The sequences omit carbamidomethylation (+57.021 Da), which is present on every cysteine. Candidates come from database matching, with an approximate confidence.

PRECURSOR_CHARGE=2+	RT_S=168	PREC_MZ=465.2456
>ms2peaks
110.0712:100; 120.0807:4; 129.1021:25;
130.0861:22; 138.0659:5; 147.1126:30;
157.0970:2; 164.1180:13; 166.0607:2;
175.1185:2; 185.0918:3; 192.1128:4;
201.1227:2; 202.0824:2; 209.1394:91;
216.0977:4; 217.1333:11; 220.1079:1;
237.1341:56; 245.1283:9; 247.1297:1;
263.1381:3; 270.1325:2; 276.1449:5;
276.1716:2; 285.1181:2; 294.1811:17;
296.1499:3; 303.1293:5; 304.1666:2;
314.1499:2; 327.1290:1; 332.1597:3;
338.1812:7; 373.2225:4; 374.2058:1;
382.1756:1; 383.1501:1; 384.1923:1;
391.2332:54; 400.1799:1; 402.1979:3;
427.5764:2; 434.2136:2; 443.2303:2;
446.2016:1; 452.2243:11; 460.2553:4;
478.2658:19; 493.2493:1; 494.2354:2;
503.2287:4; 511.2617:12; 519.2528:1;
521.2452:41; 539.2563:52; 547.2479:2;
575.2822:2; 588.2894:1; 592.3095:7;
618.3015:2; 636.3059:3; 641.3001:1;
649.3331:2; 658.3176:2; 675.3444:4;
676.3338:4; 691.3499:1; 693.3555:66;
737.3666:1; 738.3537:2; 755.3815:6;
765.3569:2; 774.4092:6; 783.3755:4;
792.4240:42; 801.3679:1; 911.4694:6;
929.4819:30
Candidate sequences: {"HVTNSPFK": 0.99}
Modifications: none
Formula: C42H64N12O12
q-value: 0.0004
Stretches of unproven order: none
Annotated peaks:
- imm. H, 110.07
- imm. F, 120.08
- y1-H2O, 129.10
- y1-NH3, 130.09
- y1, 147.11
- internal-SP-CO, 157.10
- internal-SP, 185.09
- internal-VT, 201.12
- internal-NS, 202.08
- a2, 209.14
- internal-TN, 216.10
- internal-PF-CO, 217.13
- b2, 237.13
- internal-PF, 245.13
- b5++, 270.13
- y2-H2O, 276.17
- internal-TNS-H2O, 285.12
- y2, 294.18
- internal-TNS, 303.13
- internal-SPF-H2O, 314.15
- internal-SPF, 332.16
- b3, 338.18
- y3-H2O, 373.22
- y3-NH3, 374.21
- y3, 391.23
- internal-TNSP, 400.18
- internal-VTNS, 402.20
- b4-H2O, 434.21
- internal-NSPF, 446.20
- b4, 452.22
- y4-H2O, 460.26
- y4, 478.27
- a5, 511.26
- b5-H2O, 521.25
- b5, 539.26
- y5-NH3, 575.28
- y5, 592.31
- b6-H2O, 618.30
- b6, 636.31
- y6-H2O, 675.34
- y6-NH3, 676.33
- y6, 693.36
- a7, 755.38
- y7-H2O, 774.41
- b7, 783.38
- y7, 792.42
- parent, 929.48

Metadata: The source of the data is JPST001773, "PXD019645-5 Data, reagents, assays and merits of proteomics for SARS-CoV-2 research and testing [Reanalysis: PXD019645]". Protein digestion was performed with trypsin. Mass spectrometer: Orbitrap Fusion Lumos.